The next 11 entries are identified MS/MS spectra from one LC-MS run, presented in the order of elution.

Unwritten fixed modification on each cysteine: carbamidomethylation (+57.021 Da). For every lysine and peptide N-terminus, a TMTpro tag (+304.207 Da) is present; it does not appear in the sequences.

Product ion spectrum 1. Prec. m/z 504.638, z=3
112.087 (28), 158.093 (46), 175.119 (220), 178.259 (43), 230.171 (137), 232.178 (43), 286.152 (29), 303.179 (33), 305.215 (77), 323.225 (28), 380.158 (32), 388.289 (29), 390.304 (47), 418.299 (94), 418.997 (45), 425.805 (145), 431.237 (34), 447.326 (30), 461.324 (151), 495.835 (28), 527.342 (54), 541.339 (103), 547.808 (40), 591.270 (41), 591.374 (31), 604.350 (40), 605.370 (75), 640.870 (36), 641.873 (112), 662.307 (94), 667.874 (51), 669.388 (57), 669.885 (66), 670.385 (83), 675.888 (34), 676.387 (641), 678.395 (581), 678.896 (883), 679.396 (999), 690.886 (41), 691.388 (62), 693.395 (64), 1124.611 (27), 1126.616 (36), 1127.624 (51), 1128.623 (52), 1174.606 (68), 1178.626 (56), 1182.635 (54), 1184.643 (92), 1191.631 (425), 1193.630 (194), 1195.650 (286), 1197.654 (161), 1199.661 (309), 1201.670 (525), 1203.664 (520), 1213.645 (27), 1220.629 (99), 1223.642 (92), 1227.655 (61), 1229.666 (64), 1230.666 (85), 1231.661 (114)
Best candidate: LKACQQR
Reliability: strong
Alternatives: none in contention
Order not shown by the fragments: none
Ion assignments:
112.087 28 R-NH3 immonium
158.093 46 y1-NH3+
175.119 220 y1+
178.259 43 ?
230.171 137 ?
232.178 43 ?
286.152 29 y2-NH3+
303.179 33 y2+
305.215 77 intact tag
323.225 28 ?
380.158 32 ?
388.289 29 ?
390.304 47 a1+
418.299 94 b1+
418.997 45 ?
425.805 145 b2++
431.237 34 y3+
447.326 30 ?
461.324 151 b3++
495.835 28 ?
527.342 54 ?
541.339 103 b4++
547.808 40 y6++
591.270 41 y4+
591.374 31 ?
604.350 40 ?
605.370 75 b5++
640.870 36 ?
641.873 112 ?
662.307 94 y5+
667.874 51 ?
669.388 57 ?
669.885 66 ?
670.385 83 ?
675.888 34 ?
676.387 641 ?
678.395 581 ?
678.896 883 ?
679.396 999 ?
690.886 41 ?
691.388 62 ?
693.395 64 ?
1124.611 27 ?
1126.616 36 ?
1127.624 51 ?
1128.623 52 ?
1174.606 68 ?
1178.626 56 ?
1182.635 54 ?
1184.643 92 ?
1191.631 425 ?
1193.630 194 ?
1195.650 286 ?
1197.654 161 ?
1199.661 309 ?
1201.670 525 ?
1203.664 520 ?
1213.645 27 ?
1220.629 99 ?
1223.642 92 ?
1227.655 61 ?
1229.666 64 ?
1230.666 85 ?
1231.661 114 ?

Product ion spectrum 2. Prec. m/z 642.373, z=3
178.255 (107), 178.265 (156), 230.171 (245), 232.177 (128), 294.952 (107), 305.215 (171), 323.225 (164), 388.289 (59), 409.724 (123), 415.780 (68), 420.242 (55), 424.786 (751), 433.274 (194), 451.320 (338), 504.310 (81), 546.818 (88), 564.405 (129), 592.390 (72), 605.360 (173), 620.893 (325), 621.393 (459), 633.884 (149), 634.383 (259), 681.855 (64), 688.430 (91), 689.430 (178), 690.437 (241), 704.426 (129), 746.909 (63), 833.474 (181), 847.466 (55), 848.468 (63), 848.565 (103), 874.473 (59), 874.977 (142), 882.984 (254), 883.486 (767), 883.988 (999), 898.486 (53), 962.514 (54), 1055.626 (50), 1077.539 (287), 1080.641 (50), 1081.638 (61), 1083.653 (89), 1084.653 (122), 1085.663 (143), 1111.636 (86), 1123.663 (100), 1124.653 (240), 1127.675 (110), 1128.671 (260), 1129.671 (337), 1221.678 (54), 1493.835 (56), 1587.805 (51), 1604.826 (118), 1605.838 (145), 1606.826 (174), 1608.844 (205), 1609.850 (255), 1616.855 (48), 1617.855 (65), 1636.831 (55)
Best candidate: QATVEEDQRIK
Reliability: very strong
Alternatives: none in contention
Order not shown by the fragments: Q8-R9
Ion assignments:
178.255 107 ?
178.265 156 ?
230.171 245 ?
232.177 128 ?
294.952 107 ?
305.215 171 intact tag
323.225 164 ?
388.289 59 ?
409.724 123 ?
415.780 68 ?
420.242 55 ?
424.786 751 y4++
433.274 194 b1+
451.320 338 y1+
504.310 81 b2+
546.818 88 y6++
564.405 129 y2+
592.390 72 ?
605.360 173 b3+
620.893 325 ?
621.393 459 ?
633.884 149 ?
634.383 259 ?
681.855 64 ?
688.430 91 ?
689.430 178 ?
690.437 241 ?
704.426 129 b4+
746.909 63 ?
833.474 181 b5+
847.466 55 ?
848.468 63 ?
848.565 103 y4+
874.473 59 ?
874.977 142 ?
882.984 254 ?
883.486 767 ?
883.988 999 ?
898.486 53 ?
962.514 54 b6+
1055.626 50 ?
1077.539 287 b7+
1080.641 50 ?
1081.638 61 ?
1083.653 89 ?
1084.653 122 ?
1085.663 143 ?
1111.636 86 ?
1123.663 100 ?
1124.653 240 ?
1127.675 110 ?
1128.671 260 ?
1129.671 337 ?
1221.678 54 y7+
1493.835 56 ?
1587.805 51 ?
1604.826 118 ?
1605.838 145 ?
1606.826 174 ?
1608.844 205 ?
1609.850 255 ?
1616.855 48 ?
1617.855 65 ?
1636.831 55 ?

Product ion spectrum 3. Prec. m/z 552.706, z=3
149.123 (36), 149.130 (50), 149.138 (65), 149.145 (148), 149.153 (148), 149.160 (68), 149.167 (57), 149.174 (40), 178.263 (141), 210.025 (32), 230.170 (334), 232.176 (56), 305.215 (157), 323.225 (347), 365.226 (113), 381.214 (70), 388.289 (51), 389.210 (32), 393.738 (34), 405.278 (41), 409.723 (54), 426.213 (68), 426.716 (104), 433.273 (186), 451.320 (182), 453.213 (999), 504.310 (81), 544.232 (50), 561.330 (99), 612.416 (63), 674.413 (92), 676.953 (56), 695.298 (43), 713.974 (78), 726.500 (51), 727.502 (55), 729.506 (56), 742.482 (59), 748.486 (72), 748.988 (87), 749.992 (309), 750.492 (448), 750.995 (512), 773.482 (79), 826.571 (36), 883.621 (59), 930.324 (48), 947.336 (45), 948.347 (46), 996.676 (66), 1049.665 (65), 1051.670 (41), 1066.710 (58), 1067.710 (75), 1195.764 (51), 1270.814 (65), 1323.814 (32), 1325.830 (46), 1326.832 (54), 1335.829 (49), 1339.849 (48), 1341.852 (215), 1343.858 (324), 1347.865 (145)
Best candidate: QAGLVKK
Reliability: strong
Alternatives: none in contention
Order not shown by the fragments: none
Ion assignments:
149.123 36 ?
149.130 50 ?
149.138 65 ?
149.145 148 ?
149.153 148 ?
149.160 68 ?
149.167 57 ?
149.174 40 ?
178.263 141 ?
210.025 32 ?
230.170 334 ?
232.176 56 ?
305.215 157 intact tag
323.225 347 ?
365.226 113 ?
381.214 70 ?
388.289 51 ?
389.210 32 ?
393.738 34 ?
405.278 41 a1+
409.723 54 ?
426.213 68 ?
426.716 104 ?
433.273 186 b1+
451.320 182 y1+
453.213 999 ?
504.310 81 b2+
544.232 50 ?
561.330 99 b3+
612.416 63 y6++
674.413 92 b4+
676.953 56 ?
695.298 43 ?
713.974 78 ?
726.500 51 ?
727.502 55 ?
729.506 56 ?
742.482 59 ?
748.486 72 ?
748.988 87 ?
749.992 309 ?
750.492 448 ?
750.995 512 ?
773.482 79 b5+
826.571 36 ?
883.621 59 y2+
930.324 48 ?
947.336 45 ?
948.347 46 ?
996.676 66 ?
1049.665 65 ?
1051.670 41 ?
1066.710 58 ?
1067.710 75 ?
1195.764 51 ?
1270.814 65 ?
1323.814 32 ?
1325.830 46 ?
1326.832 54 ?
1335.829 49 ?
1339.849 48 ?
1341.852 215 ?
1343.858 324 ?
1347.865 145 ?

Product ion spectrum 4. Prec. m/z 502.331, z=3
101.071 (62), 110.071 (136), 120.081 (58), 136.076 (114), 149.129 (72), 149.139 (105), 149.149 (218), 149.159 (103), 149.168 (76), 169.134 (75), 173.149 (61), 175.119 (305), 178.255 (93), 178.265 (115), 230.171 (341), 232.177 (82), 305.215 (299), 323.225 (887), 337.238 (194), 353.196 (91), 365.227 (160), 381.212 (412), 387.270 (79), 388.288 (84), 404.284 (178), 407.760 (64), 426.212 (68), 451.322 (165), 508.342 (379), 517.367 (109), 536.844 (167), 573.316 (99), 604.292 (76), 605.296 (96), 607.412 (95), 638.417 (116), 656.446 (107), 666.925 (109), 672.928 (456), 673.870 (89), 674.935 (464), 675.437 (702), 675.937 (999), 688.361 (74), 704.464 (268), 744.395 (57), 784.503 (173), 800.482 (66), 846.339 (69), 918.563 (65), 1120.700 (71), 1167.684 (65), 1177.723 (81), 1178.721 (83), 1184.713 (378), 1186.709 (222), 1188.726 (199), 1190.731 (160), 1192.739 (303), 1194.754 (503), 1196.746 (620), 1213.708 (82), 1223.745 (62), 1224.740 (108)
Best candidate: VLRQPVGK
Reliability: strong
Alternatives: none in contention
Order not shown by the fragments: none
Ion assignments:
101.071 62 Q immonium
110.071 136 ?
120.081 58 ?
136.076 114 ?
149.129 72 ?
149.139 105 ?
149.149 218 ?
149.159 103 ?
149.168 76 ?
169.134 75 ?
173.149 61 ?
175.119 305 ?
178.255 93 ?
178.265 115 ?
230.171 341 ?
232.177 82 ?
305.215 299 intact tag
323.225 887 ?
337.238 194 b3++
353.196 91 ?
365.227 160 ?
381.212 412 ?
387.270 79 ?
388.288 84 ?
404.284 178 b1+
407.760 64 ?
426.212 68 ?
451.322 165 y1+
508.342 379 y2+
517.367 109 b2+
536.844 167 ?
573.316 99 ?
604.292 76 ?
605.296 96 ?
607.412 95 y3+
638.417 116 ?
656.446 107 b3-NH3+
666.925 109 ?
672.928 456 ?
673.870 89 ?
674.935 464 ?
675.437 702 ?
675.937 999 ?
688.361 74 ?
704.464 268 y4+
744.395 57 ?
784.503 173 b4-NH3+
800.482 66 ?
846.339 69 ?
918.563 65 ?
1120.700 71 ?
1167.684 65 ?
1177.723 81 ?
1178.721 83 ?
1184.713 378 ?
1186.709 222 ?
1188.726 199 ?
1190.731 160 ?
1192.739 303 ?
1194.754 503 ?
1196.746 620 ?
1213.708 82 ?
1223.745 62 ?
1224.740 108 ?

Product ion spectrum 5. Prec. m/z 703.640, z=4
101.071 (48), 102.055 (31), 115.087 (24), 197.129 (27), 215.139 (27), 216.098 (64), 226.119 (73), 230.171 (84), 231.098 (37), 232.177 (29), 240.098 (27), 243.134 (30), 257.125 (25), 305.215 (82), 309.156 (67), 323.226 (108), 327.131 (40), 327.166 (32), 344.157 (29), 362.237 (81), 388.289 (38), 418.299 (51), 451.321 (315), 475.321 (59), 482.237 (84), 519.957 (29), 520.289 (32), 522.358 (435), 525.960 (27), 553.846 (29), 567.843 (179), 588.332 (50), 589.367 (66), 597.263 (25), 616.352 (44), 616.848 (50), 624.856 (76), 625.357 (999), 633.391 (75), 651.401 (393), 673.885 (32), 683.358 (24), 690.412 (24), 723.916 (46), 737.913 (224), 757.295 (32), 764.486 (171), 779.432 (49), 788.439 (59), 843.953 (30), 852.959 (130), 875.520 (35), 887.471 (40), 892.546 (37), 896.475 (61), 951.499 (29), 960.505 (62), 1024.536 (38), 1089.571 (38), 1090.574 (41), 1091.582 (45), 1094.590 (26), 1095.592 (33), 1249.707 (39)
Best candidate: GPENKDPQTESQQLEAK
Reliability: very strong
Alternatives: none in contention
Order not shown by the fragments: P2-E3, N4-K5
Ion assignments:
101.071 48 Q immonium
102.055 31 E immonium
115.087 24 ?
197.129 27 ?
215.139 27 int LE-CO
216.098 64 int SQ
226.119 73 int PQ
230.171 84 ?
231.098 37 int TE
232.177 29 ?
240.098 27 ?
243.134 30 int LE
257.125 25 int QQ
305.215 82 intact tag
309.156 67 int PQT-H2O
323.226 108 ?
327.131 40 ?
327.166 32 int PQT
344.157 29 int SQQ
362.237 81 b1+
388.289 38 ?
418.299 51 ?
451.321 315 y1+
475.321 59 ?
482.237 84 ?
519.957 29 ?
520.289 32 ?
522.358 435 y2+
525.960 27 ?
553.846 29 ?
567.843 179 b5++
588.332 50 b3+
589.367 66 ?
597.263 25 ?
616.352 44 b6-H2O++
616.848 50 b6-NH3++
624.856 76 ?
625.357 999 b6++
633.391 75 y3-H2O+
651.401 393 y3+
673.885 32 b7++
683.358 24 ?
690.412 24 ?
723.916 46 ?
737.913 224 b8++
757.295 32 ?
764.486 171 y4+
779.432 49 b9-H2O++
788.439 59 b9++
843.953 30 b10-H2O++
852.959 130 b10++
875.520 35 y5-NH3+
887.471 40 b11-H2O++
892.546 37 y5+
896.475 61 b11++
951.499 29 b12-H2O++
960.505 62 b12++
1024.536 38 b13++
1089.571 38 ?
1090.574 41 ?
1091.582 45 ?
1094.590 26 ?
1095.592 33 ?
1249.707 39 b6+

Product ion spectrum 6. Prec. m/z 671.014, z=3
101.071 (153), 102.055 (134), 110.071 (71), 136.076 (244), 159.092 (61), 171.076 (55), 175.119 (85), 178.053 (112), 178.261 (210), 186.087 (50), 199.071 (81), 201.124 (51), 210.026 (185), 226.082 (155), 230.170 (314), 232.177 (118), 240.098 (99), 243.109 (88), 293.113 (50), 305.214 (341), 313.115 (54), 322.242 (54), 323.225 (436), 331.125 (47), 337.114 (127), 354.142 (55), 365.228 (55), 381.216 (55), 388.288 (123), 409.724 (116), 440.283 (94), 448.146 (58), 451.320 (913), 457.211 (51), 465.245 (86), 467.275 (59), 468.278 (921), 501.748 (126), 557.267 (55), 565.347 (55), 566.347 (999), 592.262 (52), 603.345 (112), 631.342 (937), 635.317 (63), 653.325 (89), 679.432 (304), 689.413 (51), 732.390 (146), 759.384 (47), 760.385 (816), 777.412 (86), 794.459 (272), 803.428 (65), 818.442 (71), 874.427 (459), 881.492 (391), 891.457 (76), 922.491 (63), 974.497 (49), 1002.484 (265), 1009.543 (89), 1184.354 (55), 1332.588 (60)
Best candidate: YYENQQSDLDK
Reliability: very strong
Alternatives: none in contention
Order not shown by the fragments: none
Ion assignments:
101.071 153 Q immonium
102.055 134 E immonium
110.071 71 ?
136.076 244 Y immonium
159.092 61 ?
171.076 55 ?
175.119 85 ?
178.053 112 ?
178.261 210 ?
186.087 50 ?
199.071 81 ?
201.124 51 ?
210.026 185 ?
226.082 155 ?
230.170 314 ?
232.177 118 ?
240.098 99 ?
243.109 88 int NQ
293.113 50 int YE
305.214 341 intact tag
313.115 54 int QSD-H2O
322.242 54 ?
323.225 436 ?
331.125 47 int QSD
337.114 127 ?
354.142 55 ?
365.228 55 ?
381.216 55 ?
388.288 123 ?
409.724 116 ?
440.283 94 a1+
448.146 58 ?
451.320 913 y1+
457.211 51 ?
465.245 86 ?
467.275 59 ?
468.278 921 b1+
501.748 126 ?
557.267 55 ?
565.347 55 ?
566.347 999 y2+
592.262 52 ?
603.345 112 a2+
631.342 937 b2+
635.317 63 ?
653.325 89 ?
679.432 304 y3+
689.413 51 ?
732.390 146 a3+
759.384 47 ?
760.385 816 b3+
777.412 86 ?
794.459 272 y4+
803.428 65 ?
818.442 71 ?
874.427 459 b4+
881.492 391 y5+
891.457 76 ?
922.491 63 ?
974.497 49 a5+
1002.484 265 b5+
1009.543 89 y6+
1184.354 55 ?
1332.588 60 ?

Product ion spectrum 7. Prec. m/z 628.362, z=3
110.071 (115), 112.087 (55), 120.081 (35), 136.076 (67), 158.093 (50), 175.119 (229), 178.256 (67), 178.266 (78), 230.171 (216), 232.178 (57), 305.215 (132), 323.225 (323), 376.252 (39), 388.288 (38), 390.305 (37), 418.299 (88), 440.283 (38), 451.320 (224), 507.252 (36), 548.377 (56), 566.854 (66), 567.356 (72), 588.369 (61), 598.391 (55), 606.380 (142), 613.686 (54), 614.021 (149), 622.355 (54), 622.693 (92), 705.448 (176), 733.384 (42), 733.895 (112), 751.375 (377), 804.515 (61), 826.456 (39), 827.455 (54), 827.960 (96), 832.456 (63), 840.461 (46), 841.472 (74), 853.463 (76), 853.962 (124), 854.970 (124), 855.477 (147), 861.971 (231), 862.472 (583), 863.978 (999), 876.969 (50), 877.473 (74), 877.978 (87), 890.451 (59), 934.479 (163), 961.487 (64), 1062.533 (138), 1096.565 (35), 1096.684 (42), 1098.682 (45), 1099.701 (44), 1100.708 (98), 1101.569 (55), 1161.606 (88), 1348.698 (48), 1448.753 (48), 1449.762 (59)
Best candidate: LTSVVTARPFGTSSR
Reliability: very strong
Alternatives: none in contention
Order not shown by the fragments: T2-S3, T6-R8, P9-F10, G11-S14
Ion assignments:
110.071 115 ?
112.087 55 R-NH3 immonium
120.081 35 F immonium
136.076 67 ?
158.093 50 y1-NH3+
175.119 229 y1+
178.256 67 ?
178.266 78 ?
230.171 216 ?
232.178 57 ?
305.215 132 intact tag
323.225 323 ?
376.252 39 ?
388.288 38 ?
390.305 37 a1+
418.299 88 b1+
440.283 38 ?
451.320 224 ?
507.252 36 y5+
548.377 56 ?
566.854 66 b8++
567.356 72 b8++ 13C
588.369 61 b3-H2O+
598.391 55 ?
606.380 142 b3+
613.686 54 ?
614.021 149 ?
622.355 54 parent-H2O+++
622.693 92 parent-H2O+++ 13C
705.448 176 b4+
733.384 42 ?
733.895 112 ?
751.375 377 y7+
804.515 61 b5+
826.456 39 ?
827.455 54 ?
827.960 96 ?
832.456 63 ?
840.461 46 ?
841.472 74 ?
853.463 76 ?
853.962 124 ?
854.970 124 ?
855.477 147 ?
861.971 231 ?
862.472 583 ?
863.978 999 ?
876.969 50 ?
877.473 74 ?
877.978 87 ?
890.451 59 y8-NH3+
934.479 163 ?
961.487 64 y9-NH3+
1062.533 138 y10-NH3+
1096.565 35 ?
1096.684 42 ?
1098.682 45 ?
1099.701 44 ?
1100.708 98 ?
1101.569 55 ?
1161.606 88 y11-NH3+
1348.698 48 ?
1448.753 48 y14-NH3+
1449.762 59 y14-NH3+ 13C

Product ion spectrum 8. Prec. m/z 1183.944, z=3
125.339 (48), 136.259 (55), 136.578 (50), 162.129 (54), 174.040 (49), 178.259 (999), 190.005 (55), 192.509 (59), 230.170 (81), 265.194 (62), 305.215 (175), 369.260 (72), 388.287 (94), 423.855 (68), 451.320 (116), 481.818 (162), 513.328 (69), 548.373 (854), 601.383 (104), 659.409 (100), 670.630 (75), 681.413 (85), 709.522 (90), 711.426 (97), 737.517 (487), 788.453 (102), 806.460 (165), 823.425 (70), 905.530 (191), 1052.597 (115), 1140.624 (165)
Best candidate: KPQPAAGYTDSEDEGDDLFVEEPK
Reliability: strong
Alternatives: none in contention
Order not shown by the fragments: P2-Q3, P4-A6, G7-Y8, T9-L18
Ion assignments:
125.339 48 ?
136.259 55 ?
136.578 50 ?
162.129 54 ?
174.040 49 ?
178.259 999 ?
190.005 55 ?
192.509 59 ?
230.170 81 ?
265.194 62 ?
305.215 175 intact tag
369.260 72 b1++
388.287 94 ?
423.855 68 ?
451.320 116 y1+
481.818 162 b3++
513.328 69 ?
548.373 854 y2+
601.383 104 b6++
659.409 100 y3-H2O+
670.630 75 ?
681.413 85 ?
709.522 90 a1+
711.426 97 b8++
737.517 487 b1+
788.453 102 y4-H2O+
806.460 165 y4+
823.425 70 ?
905.530 191 y5+
1052.597 115 y6+
1140.624 165 ?

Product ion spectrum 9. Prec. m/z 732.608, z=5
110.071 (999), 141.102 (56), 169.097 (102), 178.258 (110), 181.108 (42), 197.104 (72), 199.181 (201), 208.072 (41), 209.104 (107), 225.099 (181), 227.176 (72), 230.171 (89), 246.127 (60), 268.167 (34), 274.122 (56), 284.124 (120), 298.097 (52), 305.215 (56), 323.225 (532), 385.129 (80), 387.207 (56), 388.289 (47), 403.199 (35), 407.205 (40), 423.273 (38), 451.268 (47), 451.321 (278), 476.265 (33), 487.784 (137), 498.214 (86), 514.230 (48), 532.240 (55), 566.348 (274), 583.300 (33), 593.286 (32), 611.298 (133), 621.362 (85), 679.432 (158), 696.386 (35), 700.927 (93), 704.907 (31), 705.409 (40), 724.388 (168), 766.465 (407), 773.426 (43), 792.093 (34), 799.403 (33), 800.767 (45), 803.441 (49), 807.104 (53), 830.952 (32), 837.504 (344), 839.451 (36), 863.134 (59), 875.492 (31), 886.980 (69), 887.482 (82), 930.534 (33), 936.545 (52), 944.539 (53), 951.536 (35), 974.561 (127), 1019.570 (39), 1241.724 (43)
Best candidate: LLSHCLLVTLASHHPADFTPAVHASLDK
Reliability: strong
Alternatives: none in contention
Order not shown by the fragments: L1-H14, P15-T19, P20-V22
Ion assignments:
110.071 999 H immonium
141.102 56 int PA-CO
169.097 102 int PA
178.258 110 ?
181.108 42 int HA-CO
197.104 72 int SH-CO
199.181 201 int LL-CO
208.072 41 ?
209.104 107 int HA
225.099 181 int SH
227.176 72 int LL
230.171 89 ?
246.127 60 int CL-CO
268.167 34 int PAV
274.122 56 int CL
284.124 120 int PAD
298.097 52 int HC
305.215 56 intact tag
323.225 532 ?
385.129 80 int SHC
387.207 56 int CLL
388.289 47 ?
403.199 35 ?
407.205 40 ?
423.273 38 ?
451.268 47 ?
451.321 278 y1+
476.265 33 int PAVHA
487.784 137 y6++
498.214 86 int LSHC
514.230 48 ?
532.240 55 int PADFT
566.348 274 y2+
583.300 33 ?
593.286 32 ?
611.298 133 ?
621.362 85 y9++
679.432 158 y3+
696.386 35 ?
700.927 93 ?
704.907 31 ?
705.409 40 ?
724.388 168 ?
766.465 407 y4+
773.426 43 ?
792.093 34 ?
799.403 33 ?
800.767 45 ?
803.441 49 ?
807.104 53 ?
830.952 32 ?
837.504 344 y5+
839.451 36 ?
863.134 59 ?
875.492 31 ?
886.980 69 y14++
887.482 82 y14++ 13C
930.534 33 ?
936.545 52 ?
944.539 53 ?
951.536 35 ?
974.561 127 y6+
1019.570 39 ?
1241.724 43 y9+

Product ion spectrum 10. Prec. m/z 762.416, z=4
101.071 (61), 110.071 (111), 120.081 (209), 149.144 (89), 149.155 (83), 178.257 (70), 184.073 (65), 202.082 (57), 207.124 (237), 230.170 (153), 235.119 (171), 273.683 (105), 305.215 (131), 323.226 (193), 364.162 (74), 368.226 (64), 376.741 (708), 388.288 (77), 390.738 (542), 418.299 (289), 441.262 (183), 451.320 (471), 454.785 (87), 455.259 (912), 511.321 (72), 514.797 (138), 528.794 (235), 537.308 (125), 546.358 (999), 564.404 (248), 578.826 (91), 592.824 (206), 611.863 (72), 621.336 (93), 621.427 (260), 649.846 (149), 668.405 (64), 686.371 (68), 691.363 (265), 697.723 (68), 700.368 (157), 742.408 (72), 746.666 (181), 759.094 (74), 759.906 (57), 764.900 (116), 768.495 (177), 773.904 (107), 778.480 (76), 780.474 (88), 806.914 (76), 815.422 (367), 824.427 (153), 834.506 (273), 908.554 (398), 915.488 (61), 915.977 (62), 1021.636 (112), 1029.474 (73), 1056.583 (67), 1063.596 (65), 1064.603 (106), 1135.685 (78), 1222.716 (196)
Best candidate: LQPHEFQGGTFTISNLGM[+15.9949]FGIK
Reliability: very strong
Alternatives: none in contention
Order not shown by the fragments: P3-H4, I13-M18
Ion assignments:
101.071 61 Q immonium
110.071 111 H immonium
120.081 209 F immonium
149.144 89 ?
149.155 83 ?
178.257 70 ?
184.073 65 int SN-H2O
202.082 57 int SN
207.124 237 int PH-CO
230.170 153 ?
235.119 171 int PH
273.683 105 ?
305.215 131 intact tag
323.226 193 ?
364.162 74 int PHE
368.226 64 ?
376.741 708 ?
388.288 77 ?
390.738 542 b4++
418.299 289 b1+
441.262 183 ?
451.320 471 y1+
454.785 87 ?
455.259 912 b5++
511.321 72 ?
514.797 138 ?
528.794 235 b6++
537.308 125 ?
546.358 999 b2+
564.404 248 y2+
578.826 91 ?
592.824 206 b7++
611.863 72 ?
621.336 93 b8++
621.427 260 y3+
649.846 149 b9++
668.405 64 ?
686.371 68 ?
691.363 265 b10-H2O++
697.723 68 ?
700.368 157 b10++
742.408 72 y11-NH3++
746.666 181 ?
759.094 74 ?
759.906 57 ?
764.900 116 b11-H2O++
768.495 177 y4+
773.904 107 b11++
778.480 76 ?
780.474 88 b4+
806.914 76 ?
815.422 367 b12-H2O++
824.427 153 b12++
834.506 273 ?
908.554 398 y6-CH4SO+
915.488 61 b14-H2O++
915.977 62 b14-NH3++
1021.636 112 y7-CH4SO+
1029.474 73 ?
1056.583 67 b6+
1063.596 65 ?
1064.603 106 ?
1135.685 78 y8-CH4SO+
1222.716 196 y9-CH4SO+

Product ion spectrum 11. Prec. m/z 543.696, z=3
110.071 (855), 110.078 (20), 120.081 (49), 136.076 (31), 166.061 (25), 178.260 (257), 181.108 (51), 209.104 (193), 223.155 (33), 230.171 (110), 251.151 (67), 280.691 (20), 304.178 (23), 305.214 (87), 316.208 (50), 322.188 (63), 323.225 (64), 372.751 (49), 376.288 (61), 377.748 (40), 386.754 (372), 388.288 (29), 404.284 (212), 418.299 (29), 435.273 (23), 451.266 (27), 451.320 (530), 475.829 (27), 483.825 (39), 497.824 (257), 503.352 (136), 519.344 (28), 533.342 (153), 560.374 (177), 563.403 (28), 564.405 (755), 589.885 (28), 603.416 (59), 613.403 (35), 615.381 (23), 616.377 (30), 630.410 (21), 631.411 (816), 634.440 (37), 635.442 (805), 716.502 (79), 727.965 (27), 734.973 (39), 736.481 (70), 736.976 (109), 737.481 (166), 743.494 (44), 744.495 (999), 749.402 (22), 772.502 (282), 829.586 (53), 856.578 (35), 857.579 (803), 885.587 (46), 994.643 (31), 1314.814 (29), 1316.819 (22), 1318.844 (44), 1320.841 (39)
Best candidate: VVGALLHALK
Reliability: very strong
Alternatives: none in contention
Order not shown by the fragments: none
Ion assignments:
110.071 855 H immonium
110.078 20 ?
120.081 49 ?
136.076 31 ?
166.061 25 ?
178.260 257 ?
181.108 51 int HA-CO
209.104 193 int HA
223.155 33 int LH-CO
230.171 110 ?
251.151 67 int LH
280.691 20 ?
304.178 23 ?
305.214 87 intact tag
316.208 50 ?
322.188 63 int LHA
323.225 64 ?
372.751 49 ?
376.288 61 a1+
377.748 40 ?
386.754 372 y4++
388.288 29 ?
404.284 212 b1+
418.299 29 ?
435.273 23 int ALLH
451.266 27 ?
451.320 530 y1+
475.829 27 ?
483.825 39 ?
497.824 257 b7++
503.352 136 b2+
519.344 28 ?
533.342 153 b8++
560.374 177 b3+
563.403 28 ?
564.405 755 y2+
589.885 28 b9++
603.416 59 a4+
613.403 35 y9++
615.381 23 ?
616.377 30 ?
630.410 21 ?
631.411 816 b4+
634.440 37 ?
635.442 805 y3+
716.502 79 a5+
727.965 27 ?
734.973 39 ?
736.481 70 ?
736.976 109 ?
737.481 166 ?
743.494 44 ?
744.495 999 b5+
749.402 22 ?
772.502 282 y4+
829.586 53 a6+
856.578 35 ?
857.579 803 b6+
885.587 46 y5+
994.643 31 b7+
1314.814 29 ?
1316.819 22 ?
1318.844 44 ?
1320.841 39 ?

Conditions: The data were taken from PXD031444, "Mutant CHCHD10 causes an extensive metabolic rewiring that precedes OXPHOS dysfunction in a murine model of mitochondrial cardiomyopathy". Species: Mus musculus. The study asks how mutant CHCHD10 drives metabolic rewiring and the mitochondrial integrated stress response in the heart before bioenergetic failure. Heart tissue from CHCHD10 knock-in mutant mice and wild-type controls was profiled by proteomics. The sample: material: heart. Digestion was done with trypsin. Fragmentation by HCD; spectra measured on Orbitrap Fusion Lumos.